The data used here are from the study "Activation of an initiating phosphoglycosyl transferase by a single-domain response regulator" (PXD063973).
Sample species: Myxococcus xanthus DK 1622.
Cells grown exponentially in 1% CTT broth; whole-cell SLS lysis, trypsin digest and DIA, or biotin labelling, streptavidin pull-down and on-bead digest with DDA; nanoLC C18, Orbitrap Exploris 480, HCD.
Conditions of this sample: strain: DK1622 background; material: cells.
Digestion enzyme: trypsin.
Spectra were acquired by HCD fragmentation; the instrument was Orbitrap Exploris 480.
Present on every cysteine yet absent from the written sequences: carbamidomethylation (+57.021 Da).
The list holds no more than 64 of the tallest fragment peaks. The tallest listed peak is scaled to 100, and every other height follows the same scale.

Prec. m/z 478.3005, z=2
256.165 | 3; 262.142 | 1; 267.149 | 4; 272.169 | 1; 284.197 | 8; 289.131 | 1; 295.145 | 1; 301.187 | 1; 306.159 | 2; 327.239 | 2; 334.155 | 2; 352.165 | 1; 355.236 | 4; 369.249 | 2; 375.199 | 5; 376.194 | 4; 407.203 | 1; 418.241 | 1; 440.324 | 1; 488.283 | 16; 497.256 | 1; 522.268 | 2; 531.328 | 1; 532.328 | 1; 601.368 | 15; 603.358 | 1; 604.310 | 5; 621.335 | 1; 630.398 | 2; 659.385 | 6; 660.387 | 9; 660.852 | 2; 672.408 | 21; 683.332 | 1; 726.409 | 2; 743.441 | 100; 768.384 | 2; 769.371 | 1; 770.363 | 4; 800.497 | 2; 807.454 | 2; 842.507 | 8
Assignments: y3 at 375.199 | y4 at 488.283 | y5 at 601.368 | y5++ at 301.187 | y6 at 672.408 | y7 at 743.441 | y8 at 842.507 | b3 at 284.197 | b4 at 355.236 | y7-NH3 at 726.409 | a4 at 327.239 | internal AAL at 256.165 | internal AALL at 369.249
Sequences that fit: {"LVAALLEAR": "99%"}
Modified residues: none; Elemental formula: C43H78N12O12; Intensity explained: 74%; Bonds covered: 6 of 8; Protein: Serine O-acetyltransferase (MXAN_1572, Q1DBZ9); Position in protein: 8-16; Protein's organism: Myxococcus xanthus; Stretches of unproven order: E7-R9